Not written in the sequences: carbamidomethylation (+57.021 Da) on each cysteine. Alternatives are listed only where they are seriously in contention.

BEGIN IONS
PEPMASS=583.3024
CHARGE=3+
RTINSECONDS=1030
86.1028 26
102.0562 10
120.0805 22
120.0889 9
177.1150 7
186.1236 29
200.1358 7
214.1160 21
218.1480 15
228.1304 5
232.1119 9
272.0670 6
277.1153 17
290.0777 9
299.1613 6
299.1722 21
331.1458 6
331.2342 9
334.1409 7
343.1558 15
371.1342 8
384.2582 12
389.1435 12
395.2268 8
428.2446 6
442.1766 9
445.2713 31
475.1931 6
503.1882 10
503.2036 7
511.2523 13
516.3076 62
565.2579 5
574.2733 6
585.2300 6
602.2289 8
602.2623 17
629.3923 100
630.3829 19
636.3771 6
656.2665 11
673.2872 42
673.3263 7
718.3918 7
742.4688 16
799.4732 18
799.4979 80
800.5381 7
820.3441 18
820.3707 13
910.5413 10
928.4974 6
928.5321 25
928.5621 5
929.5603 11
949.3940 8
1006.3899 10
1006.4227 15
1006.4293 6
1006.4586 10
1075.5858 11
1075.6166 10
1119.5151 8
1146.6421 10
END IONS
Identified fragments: 218.1480 -> y_2 +AK; 331.2342 -> y_3 +L; 445.2713 -> y_4 +N; 516.3076 -> y_5 +A; 629.3923 -> y_6 +L; 742.4688 -> y_7 +L; 799.4979 -> y_8 +G; 928.5321 -> y_9 +E; 1075.6166 -> y_10 +F; 1146.6421 -> y_11 +A; 214.1160 -> b_2 +NV; 343.1558 -> b_3 +E; 503.1882 -> b_4 +C; 602.2623 -> b_5 +V; 673.2872 -> b_6 +A; 820.3707 -> b_7 +F; 949.3940 -> b_8 +E; 1006.4293 -> b_9 +G; 1119.5151 -> b_10 +L; 200.1358 -> y_2-H2O; 428.2446 -> y_4-NH3; 910.5413 -> y_9-H2O; 585.2300 -> b_5-NH3; 656.2665 -> b_6-NH3; 186.1236 -> a_2; 475.1931 -> a_4; 228.1304 -> NL internal; 272.0670 -> EC-H2O internal; 277.1153 -> FE internal; 290.0777 -> EC internal; 371.1342 -> VEC-H2O internal; 389.1435 -> VEC internal; 120.0805 -> immonium F
Ranked matches: {"NVECVAFEGLLANLAK": "very strong, 99%"}
Elemental formula: C77H126N20O24S | Matched intensity: 67% | Bond coverage: 13 of 15 | Source protein: Phosphopantetheine adenylyltransferase (coaD, O26010) | Species: Helicobacter pylori | Neutral mass: 1746.885 Da | Order not shown by the fragments: N1-V2, A15-K16

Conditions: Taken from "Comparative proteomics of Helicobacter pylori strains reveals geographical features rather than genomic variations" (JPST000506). Experimental condition: organism: Helicobacter pylori. Proteolysis: trypsin.